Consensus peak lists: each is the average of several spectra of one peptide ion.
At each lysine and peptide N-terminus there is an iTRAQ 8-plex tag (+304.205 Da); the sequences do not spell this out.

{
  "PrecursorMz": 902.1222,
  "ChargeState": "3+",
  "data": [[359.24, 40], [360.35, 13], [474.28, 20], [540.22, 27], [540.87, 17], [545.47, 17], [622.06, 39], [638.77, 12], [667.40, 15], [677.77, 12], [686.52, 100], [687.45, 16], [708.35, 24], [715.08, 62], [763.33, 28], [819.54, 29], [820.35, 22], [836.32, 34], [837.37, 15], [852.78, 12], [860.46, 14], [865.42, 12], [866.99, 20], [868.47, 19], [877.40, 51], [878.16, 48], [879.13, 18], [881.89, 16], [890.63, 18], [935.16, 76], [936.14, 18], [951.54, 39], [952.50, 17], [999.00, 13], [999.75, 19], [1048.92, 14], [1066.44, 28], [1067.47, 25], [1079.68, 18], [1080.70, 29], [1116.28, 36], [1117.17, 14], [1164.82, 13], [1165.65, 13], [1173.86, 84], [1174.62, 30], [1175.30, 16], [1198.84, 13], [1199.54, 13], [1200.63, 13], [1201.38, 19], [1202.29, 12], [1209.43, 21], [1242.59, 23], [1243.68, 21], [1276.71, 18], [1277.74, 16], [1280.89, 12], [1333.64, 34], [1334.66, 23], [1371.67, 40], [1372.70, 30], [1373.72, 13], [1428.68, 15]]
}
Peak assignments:
y3 +AIR 359.24
y4 +N(deam) 474.28
y6 +YA 708.35
y7 +Q 836.32
y8 +D 951.54
y9 +D 1066.44
y11 +PL 1276.71
y11 2+ 638.77
y12 +G 1333.64
y12 2+ 667.40
b6 1079.68
b6 2+ 540.22
b7 +Y 1242.59
b7 2+ 622.06
b8 +E 1371.67
b8 2+ 686.52
b9 +G 1428.68
b9 2+ 715.08
b10 2+ +P 763.33
b12 2+ +LD 877.40
b13 2+ +D 935.16
b14 2+ +Q 999.00
b15 2+ +Y 1080.70
b16 2+ +A 1116.28
b17 2+ +N(deam) 1173.86
b12-H2O 2+ 868.47
y3 13C 360.35
y7 13C 837.37
y8 13C 952.50
b7 13C 1243.68
y11 13C 1277.74
y12 13C 1334.66
b8 13C 1372.70
Proposed sequence: YRVENLYEGPLDDQYAN(deam)AIR 0.99
Modifications: deamidation on N17; Calculated monoisotopic mass: 2703.3447 Da; Cleavages seen: 12 of 19; Species: Arabidopsis thaliana; Stretches of unproven order: Y1-L6, A18-R20

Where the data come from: Material from Arabidopsis thaliana was analysed. Which fragmentation method? CID. MS2 resolution: low (0.5 m/z tolerance).